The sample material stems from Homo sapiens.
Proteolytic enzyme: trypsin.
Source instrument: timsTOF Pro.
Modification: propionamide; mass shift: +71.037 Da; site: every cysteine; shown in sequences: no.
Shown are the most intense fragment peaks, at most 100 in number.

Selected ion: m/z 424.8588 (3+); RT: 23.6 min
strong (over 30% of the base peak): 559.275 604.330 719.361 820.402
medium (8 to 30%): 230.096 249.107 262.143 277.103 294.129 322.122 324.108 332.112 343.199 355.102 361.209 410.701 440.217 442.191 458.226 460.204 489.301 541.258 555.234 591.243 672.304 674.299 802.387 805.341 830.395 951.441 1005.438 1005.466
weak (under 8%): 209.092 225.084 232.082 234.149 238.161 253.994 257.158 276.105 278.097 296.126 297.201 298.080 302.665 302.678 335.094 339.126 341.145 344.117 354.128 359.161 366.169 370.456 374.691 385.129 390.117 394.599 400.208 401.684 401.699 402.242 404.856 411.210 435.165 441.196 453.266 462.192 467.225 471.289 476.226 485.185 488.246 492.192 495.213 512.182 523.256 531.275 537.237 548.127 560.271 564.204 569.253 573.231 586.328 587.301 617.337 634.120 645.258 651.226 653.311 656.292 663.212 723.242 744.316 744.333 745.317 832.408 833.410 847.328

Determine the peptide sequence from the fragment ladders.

The precursor at m/z 424.8588 with charge 3+ has a neutral mass of 1271.555 Da.

y series, read from the C-terminus, beginning at water plus a proton (19.018):
y2 262.143: +243.125 = a gap that may be D + K, or R + S (this step gives no order)
y3 361.209: +99.066 = V
y4 489.301: +128.092 = K
y5 604.330: +115.029 = D
y6 719.361: +115.031 = D
y7 820.402: +101.041 = T
y8 951.441: +131.039 = M
From the last y ion to the whole peptide (MH+): 321.12 = a gap that may be C(+71.04) + F (this step gives no order)

These singly charged ions give only part of the sequence: {321.12}MTDDKV{243.125}.

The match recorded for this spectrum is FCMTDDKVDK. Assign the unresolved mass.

- FC(+71.04): calculated 321.115, observed 321.12
- DK: calculated 243.122, observed 243.125
Whole peptide: calculated 1271.553 Da, measured 1271.555.

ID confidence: almost certain
Peaks accounted for: y7 (820.40), y6 (719.36), y5 (604.33), DDKV internal (458.23), b2 (322.12), y3 (361.21), y4 (489.30), TDDK internal (460.20), y8 (951.44), y3-H2O (343.20), a2 (294.13), y7-H2O (802.39), y7^2 (410.70), y2 (262.14), y8^2 (476.23), y7-H2O^2 (401.70), y5-H2O (586.33), y8-H2O^2 (467.23), y5^2 (302.67), y5-NH3 (587.30), b5-H2O (651.23), y4-H2O (471.29)